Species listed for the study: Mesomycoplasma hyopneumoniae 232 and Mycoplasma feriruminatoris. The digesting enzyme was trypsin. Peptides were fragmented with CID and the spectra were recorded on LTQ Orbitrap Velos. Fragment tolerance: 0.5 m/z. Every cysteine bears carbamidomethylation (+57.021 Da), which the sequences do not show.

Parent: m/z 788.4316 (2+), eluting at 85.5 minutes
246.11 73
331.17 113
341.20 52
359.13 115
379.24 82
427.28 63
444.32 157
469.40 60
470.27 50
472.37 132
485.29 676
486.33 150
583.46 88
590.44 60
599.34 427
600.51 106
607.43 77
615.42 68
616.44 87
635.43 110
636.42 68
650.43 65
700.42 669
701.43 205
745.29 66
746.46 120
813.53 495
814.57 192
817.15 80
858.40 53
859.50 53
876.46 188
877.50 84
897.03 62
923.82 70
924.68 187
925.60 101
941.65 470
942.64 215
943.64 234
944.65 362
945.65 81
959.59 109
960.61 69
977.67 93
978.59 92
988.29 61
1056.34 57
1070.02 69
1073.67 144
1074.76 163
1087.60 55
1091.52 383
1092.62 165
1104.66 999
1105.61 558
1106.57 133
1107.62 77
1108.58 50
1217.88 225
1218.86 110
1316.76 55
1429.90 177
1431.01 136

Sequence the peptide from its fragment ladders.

The precursor's neutral mass is 1574.849 Da, given m/z 788.4316 and charge 2+.

y-ion series, C-terminus onward, starting at 19.018 (water plus a proton):
y(n) 485.29: +466.27 = a gap, not read here
y(n) 599.34: +114.05 = N
y(n) 700.42: +101.08 = T
y(n) 813.53: +113.11 = L/I
y(n) 941.65: +128.12 = K/Q
y(n) 1104.66: +163.01 = Y
y(n) 1217.88: +113.22 = L/I
Gap from the last y ion to MH+: 357.98 = a gap, not read here

b series | from N-terminus | start H+ (1.007):
b(n) 246.11: +245.10 = possibly M + N (order not shown)
b(n) 359.13: +113.02 = L/I
b(n) 472.37: +113.24 = L/I
b(n) 635.43: +163.06 = Y
b(n) 876.46: +241.03 = possibly K/Q + L/I (order not shown)
b(n) 977.67: +101.21 = T
b(n) 1091.52: +113.85 = N
b(n) 1316.76: +225.24 = possibly K/Q + P (order not shown)
b(n) 1429.90: +113.14 = L/I
Whole peptide (MH+, less water) minus the last b ion: 127.95 = K/Q

From these steps alone: [245.10 Da]LLY(K/Q)LTN[225.24 Da]L(K/Q). L is written for L/I.

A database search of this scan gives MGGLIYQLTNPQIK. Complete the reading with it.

MGG weighs 245.083, for the gap of 245.10.
PQ weighs 225.111, for the gap of 225.24.
The peptide's calculated mass is 1574.849 Da.

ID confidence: very high, 99%
Fragment matches:
246.11 b3+
331.17 a4+
341.20 b4-H2O+
359.13 b4+
444.32 a5+
472.37 b5+
485.29 y4+
486.33 y4+ iso1
599.34 y5+
600.51 y5+ iso1
607.43 a6+
635.43 b6+
700.42 y6+
701.43 y6+ iso1
745.29 b7-H2O+
746.46 b7-NH3+
813.53 y7+
814.57 y7+ iso1
858.40 b8-H2O+
876.46 b8+
877.50 b8+ iso1
941.65 y8+
942.64 y8+ iso1
959.59 b9-H2O+
977.67 b9+
1073.67 b10-H2O+
1087.60 y9-NH3+
1091.52 b10+
1092.62 b10+ iso1
1104.66 y9+
1105.61 y9+ iso1
1217.88 y10+
1218.86 y10+ iso1
1316.76 b12+
1429.90 b13+
1431.01 b13+ iso1